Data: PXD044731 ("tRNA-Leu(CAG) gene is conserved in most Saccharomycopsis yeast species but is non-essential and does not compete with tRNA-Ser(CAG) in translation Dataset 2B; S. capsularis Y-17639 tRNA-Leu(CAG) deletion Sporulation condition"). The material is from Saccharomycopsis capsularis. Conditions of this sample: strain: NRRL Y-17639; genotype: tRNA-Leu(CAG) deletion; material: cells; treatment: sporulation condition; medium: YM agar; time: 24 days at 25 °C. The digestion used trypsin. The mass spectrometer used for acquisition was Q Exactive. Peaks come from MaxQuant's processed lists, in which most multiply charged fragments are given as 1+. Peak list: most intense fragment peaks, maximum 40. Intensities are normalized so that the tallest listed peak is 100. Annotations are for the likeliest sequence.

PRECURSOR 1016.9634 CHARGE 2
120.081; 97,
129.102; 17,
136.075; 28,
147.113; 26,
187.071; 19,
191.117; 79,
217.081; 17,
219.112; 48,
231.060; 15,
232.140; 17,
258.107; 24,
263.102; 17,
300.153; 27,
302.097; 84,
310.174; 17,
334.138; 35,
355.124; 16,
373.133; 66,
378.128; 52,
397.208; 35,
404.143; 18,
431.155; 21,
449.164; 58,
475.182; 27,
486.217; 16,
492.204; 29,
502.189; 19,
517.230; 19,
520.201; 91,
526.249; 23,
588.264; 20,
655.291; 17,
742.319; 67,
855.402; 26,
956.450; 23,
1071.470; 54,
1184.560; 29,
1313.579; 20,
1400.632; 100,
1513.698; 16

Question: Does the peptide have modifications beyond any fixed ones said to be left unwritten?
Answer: No.

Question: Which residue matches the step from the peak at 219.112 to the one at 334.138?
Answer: Observed difference: 115.026. Matching residue: aspartate (D). Residue mass: 115.027.

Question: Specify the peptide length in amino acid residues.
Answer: 18 amino acid residues.

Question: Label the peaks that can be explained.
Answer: y1 +K (147.11); y2 +Y (310.17); y3 +S (397.21); y4 +E (526.25); y5 +E (655.29); y6 +S (742.32); y7 +L (855.40); y8 +T (956.45); y9 +D (1071.47); y10 +L (1184.56); y12 +SE (1400.63); y13 +I (1513.70); b2 +AF (219.11); b3 +D (334.14); b4 +D (449.16); b5 +A (520.20); y1-H2O (129.10); b4-H2O (431.16); b5-H2O (502.19); a2 (191.12); a5 (492.20); internal DA (187.07); internal SE (217.08); internal DD (231.06); internal FD (263.10); internal DAI (300.15); internal DDA (302.10); internal FDD (378.13); immonium F (120.08); immonium Y (136.08)

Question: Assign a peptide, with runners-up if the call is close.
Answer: AFDDAISELDTLSEESYK - 99%

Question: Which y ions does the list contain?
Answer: y1, y2, y3, y4, y5, y6, y7, y8, y9, y10, y12 and y13.